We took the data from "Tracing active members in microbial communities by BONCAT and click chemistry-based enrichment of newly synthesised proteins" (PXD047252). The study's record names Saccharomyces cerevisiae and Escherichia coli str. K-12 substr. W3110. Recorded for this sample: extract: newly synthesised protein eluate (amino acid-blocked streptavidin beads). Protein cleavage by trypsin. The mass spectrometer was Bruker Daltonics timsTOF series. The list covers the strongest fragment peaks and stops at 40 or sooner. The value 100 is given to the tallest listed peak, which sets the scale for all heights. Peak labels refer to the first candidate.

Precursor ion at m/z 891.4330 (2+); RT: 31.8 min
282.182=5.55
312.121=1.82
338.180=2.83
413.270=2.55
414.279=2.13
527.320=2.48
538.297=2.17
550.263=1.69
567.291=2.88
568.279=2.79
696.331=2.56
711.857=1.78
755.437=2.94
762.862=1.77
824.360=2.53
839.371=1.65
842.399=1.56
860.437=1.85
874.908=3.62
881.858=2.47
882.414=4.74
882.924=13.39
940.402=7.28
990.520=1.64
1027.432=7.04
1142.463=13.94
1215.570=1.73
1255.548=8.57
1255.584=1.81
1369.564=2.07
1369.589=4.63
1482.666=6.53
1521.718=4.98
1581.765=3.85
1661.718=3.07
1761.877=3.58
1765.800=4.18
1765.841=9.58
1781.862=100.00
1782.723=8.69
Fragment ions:
ion	m/z
b3-H2O	282.18
y2	338.18
b4	413.27
b5	527.32
y4-NH3	550.26
y4	567.29
y5	696.33
b7	755.44
precursor-NH3²⁺	882.92
y7	940.40
y8	1027.43
y9	1142.46
b11	1215.57
y10	1255.55
y11	1369.59
y12	1482.67
precursor	1781.86
Candidates:
#1 VTVLNLDSDEEQTYR	0.99
Mods: none; Chemical formula: C75H120N20O30; Calculated monoisotopic mass: 1780.8479 Da; Error: +2.0 ppm; Share of listed intensity explained: 72%; Bonds covered: 9 of 14; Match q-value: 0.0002; Protein match: Transcription elongation factor GreA (greA, P0A6W7); Precursor neutral mass: 1780.851 Da; Specificity: one end was not made by the enzyme; Stretches of unproven order: V1-V3, D9-E10, Q12-T13, Y14-R15